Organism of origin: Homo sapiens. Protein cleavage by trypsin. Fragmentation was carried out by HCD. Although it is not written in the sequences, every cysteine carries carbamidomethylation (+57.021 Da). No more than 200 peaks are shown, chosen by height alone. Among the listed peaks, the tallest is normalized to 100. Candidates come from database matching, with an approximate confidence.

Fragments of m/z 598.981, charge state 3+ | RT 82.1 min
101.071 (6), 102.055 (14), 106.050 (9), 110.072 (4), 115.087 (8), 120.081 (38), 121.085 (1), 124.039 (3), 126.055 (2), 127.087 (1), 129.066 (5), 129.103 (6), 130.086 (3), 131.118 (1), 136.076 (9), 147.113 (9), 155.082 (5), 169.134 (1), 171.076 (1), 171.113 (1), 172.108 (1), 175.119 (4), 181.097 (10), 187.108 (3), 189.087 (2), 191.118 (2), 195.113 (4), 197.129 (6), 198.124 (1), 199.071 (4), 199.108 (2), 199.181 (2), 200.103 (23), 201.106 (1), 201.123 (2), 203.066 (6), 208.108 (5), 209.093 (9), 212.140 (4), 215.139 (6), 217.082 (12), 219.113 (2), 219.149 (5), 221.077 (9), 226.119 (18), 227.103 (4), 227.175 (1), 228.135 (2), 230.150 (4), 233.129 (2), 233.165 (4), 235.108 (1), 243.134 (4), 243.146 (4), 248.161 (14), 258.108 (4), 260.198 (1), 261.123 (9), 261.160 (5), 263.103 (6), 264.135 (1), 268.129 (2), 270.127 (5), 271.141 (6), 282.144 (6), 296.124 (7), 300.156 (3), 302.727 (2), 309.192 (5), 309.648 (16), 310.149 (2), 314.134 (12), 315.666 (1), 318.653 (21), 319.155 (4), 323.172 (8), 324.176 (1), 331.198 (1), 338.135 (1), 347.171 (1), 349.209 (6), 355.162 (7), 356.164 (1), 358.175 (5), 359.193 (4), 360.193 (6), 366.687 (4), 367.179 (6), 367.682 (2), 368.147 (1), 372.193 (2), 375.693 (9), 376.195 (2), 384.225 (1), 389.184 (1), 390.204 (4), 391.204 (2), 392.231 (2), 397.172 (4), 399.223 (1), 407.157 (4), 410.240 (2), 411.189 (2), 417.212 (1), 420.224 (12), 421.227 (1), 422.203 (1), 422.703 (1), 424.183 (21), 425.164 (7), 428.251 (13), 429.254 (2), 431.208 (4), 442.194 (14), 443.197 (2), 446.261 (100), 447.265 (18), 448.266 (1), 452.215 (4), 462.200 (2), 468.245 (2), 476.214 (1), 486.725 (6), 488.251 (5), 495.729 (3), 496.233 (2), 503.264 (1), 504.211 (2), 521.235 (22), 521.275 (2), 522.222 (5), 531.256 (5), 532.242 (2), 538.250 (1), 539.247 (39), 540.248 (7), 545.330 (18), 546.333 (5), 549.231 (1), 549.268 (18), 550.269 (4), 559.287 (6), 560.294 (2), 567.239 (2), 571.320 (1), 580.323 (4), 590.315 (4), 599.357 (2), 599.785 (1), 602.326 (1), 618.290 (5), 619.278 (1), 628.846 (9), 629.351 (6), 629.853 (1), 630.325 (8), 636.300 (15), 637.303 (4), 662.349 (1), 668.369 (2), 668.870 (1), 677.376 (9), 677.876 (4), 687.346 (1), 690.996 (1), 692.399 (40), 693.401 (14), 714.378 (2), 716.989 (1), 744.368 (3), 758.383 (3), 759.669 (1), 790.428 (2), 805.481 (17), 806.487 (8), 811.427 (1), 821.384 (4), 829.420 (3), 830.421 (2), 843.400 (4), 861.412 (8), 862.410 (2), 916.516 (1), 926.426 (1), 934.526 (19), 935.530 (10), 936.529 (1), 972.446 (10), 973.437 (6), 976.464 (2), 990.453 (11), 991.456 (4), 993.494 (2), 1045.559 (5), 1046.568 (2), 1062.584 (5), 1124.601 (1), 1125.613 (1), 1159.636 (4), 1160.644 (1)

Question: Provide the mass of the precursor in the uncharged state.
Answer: Take the m/z, subtract 1.00728, multiply what remains by 3, and you get 1793.921 Da.

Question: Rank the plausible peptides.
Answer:
* QPSQ(deam)PPPQEIFVPTTK: 0.90
* Q(deam)PSQPPPQEIFVPTTK: 0.05
Too few site-determining ions to place the modification firmly.

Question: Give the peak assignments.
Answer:
y1 147.113
y2 248.161
y3 349.209
y4 446.261
y5 545.330
y6 692.399
y7 805.481
y8 934.526
y9 1062.584
y10 1159.636
y10++ 580.323
y11++ 628.846
y12++ 677.376
b2 226.119
b4 442.194
b5 539.247
b6 636.300
b8 861.412
b9 990.453
y1-H2O 129.103
y1-NH3 130.086
y2-H2O 230.150
y3-H2O 331.198
y4-H2O 428.251
y8-H2O 916.516
y9-NH3 1045.559
y10-H2O++ 571.320
y12-H2O++ 668.369
b2-H2O 208.108
b2-NH3 209.093
b3-NH3 296.124
b4-H2O 424.183
b4-NH3 425.164
b5-H2O 521.235
b5-NH3 522.222
b6-H2O 618.290
b6-NH3 619.278
b8-H2O 843.400
b9-H2O 972.446
a1 101.071
a2 198.124
internal-VP-CO 169.134
internal-PT-CO 171.113
internal-PT-H2O 181.097
internal-SQ(deam)-CO 189.087
internal-PP 195.113
internal-VP 197.129
internal-SQ(deam)-H2O 199.071
internal-PT 199.108
internal-EI-CO 215.139
internal-SQ(deam) 217.082
internal-Q(deam)P 227.103
internal-IF-CO 233.165
internal-EI 243.134
internal-QE 258.108
internal-IF 261.160
internal-PTT-H2O 282.144
internal-PTT 300.156
internal-PSQ(deam) 314.134
internal-PPQ 323.172
internal-PQE 355.162
internal-EIF-H2O 372.193
internal-EIF 390.204
internal-VPTT 399.223
internal-PSQ(deam)P 411.189
internal-PPPQ 420.224
internal-PPQE 452.215
internal-PQEI 468.245
internal-PPPQE 549.268
internal-PPPQEI 662.349
internal-PQEIFV 714.378
Imm-E 102.055
Imm-F 120.081
Imm-F 13C 121.085
internal-PPQ 13C 324.176
internal-PQE 13C 356.164
internal-EIF 13C 391.204
internal-PPPQ 13C 421.227
y4-H2O 13C 429.254
b4 13C 443.197
y4 13C 447.265
y4 13C2 448.266
b5 13C 540.248
y5 13C 546.333
internal-PPPQE 13C 550.269
y11++ 13C 629.351
y11++ 13C2 629.853
b6 13C 637.303
y12-H2O++ 13C 668.870
y12++ 13C 677.876
y6 13C 693.401
y7 13C 806.487
b8 13C 862.410
y8 13C 935.530
y8 13C2 936.529
b9 13C 991.456
y9-NH3 13C 1046.568
y10 13C 1160.644

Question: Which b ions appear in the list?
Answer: b2, b4, b5, b6, b8 and b9.

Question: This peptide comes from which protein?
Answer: Small proline-rich protein 3 (SPRR3, Q9UBC9), residues 23 to 38.